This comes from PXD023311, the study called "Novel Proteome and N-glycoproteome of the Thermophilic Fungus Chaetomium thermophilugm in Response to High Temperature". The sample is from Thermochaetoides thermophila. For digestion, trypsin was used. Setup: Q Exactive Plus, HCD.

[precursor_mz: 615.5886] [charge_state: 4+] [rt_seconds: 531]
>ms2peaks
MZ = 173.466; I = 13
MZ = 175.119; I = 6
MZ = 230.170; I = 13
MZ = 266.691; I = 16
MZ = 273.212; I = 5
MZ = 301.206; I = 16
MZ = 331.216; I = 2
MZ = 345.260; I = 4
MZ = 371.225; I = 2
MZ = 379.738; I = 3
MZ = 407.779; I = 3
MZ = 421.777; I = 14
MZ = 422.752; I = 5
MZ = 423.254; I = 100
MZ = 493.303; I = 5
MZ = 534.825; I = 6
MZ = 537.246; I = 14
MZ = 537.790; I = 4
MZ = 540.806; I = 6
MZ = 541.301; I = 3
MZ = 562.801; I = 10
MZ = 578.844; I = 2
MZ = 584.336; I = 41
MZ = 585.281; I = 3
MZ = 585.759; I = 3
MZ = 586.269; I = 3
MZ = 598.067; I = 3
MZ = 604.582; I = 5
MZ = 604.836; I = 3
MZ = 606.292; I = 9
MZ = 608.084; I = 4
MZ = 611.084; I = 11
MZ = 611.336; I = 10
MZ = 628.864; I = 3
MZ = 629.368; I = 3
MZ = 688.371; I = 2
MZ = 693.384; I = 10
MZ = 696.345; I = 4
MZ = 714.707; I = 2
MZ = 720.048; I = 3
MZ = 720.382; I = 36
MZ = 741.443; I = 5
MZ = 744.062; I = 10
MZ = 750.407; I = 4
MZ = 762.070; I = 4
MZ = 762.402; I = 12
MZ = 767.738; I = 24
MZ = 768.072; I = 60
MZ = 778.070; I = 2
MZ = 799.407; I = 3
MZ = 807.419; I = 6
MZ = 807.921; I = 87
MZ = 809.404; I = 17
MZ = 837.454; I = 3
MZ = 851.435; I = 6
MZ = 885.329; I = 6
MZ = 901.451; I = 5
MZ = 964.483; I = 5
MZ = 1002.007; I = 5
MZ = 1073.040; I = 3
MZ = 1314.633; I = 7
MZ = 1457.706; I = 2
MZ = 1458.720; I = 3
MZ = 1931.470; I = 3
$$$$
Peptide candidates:
- (+229.16)-APSK(+229.16)PESTENDSPEK(+229.16)R (0.99)
Modified residues: a TMT 6/10/11-plex tag on the N-terminus, a TMT 6/10/11-plex tag on K4 and a TMT 6/10/11-plex tag on K15; Chemical formula: C96[13C]12H178N25[15N]3O36; Monoisotopic mass: 2458.3272 Da; Mass error: -0.8 ppm; Intensity explained: 56%; Bond coverage: 11 of 15; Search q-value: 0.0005; Taxon: Chaetomium thermophilum; Observed mass: 2458.325 Da
Fragment matches: 175.119 = y1 +R; 266.691 = y2^2 +K(+229.16); 331.216 = y3^2 +E; 379.738 = y4^2 +P; 423.254 = y5^2 +S; 537.790 = y7^2 +ND; 696.345 = y10^2 +STE; 809.404 = y12^2 +PE; 720.382 = y15^3 +PSK(+229.16); 301.206 = b1 +(+229.16)-A; 421.777 = b4^2 +PSK(+229.16); 534.825 = b6^2 +PE; 628.864 = b8^2 +ST; 693.384 = b9^2 +E; 750.407 = b10^2 +N; 807.921 = b11^2 +D; 851.435 = b12^2 +S; 964.483 = b14^2 +PE; 741.443 = y4-NH3; 371.225 = y4-NH3^2; 799.407 = b11-NH3^2; 273.212 = a1; 611.084 = precursor-H2O^4; 611.336 = precursor-NH3^4; 230.170 = cleaved tag; 629.368 = b8^2 M+1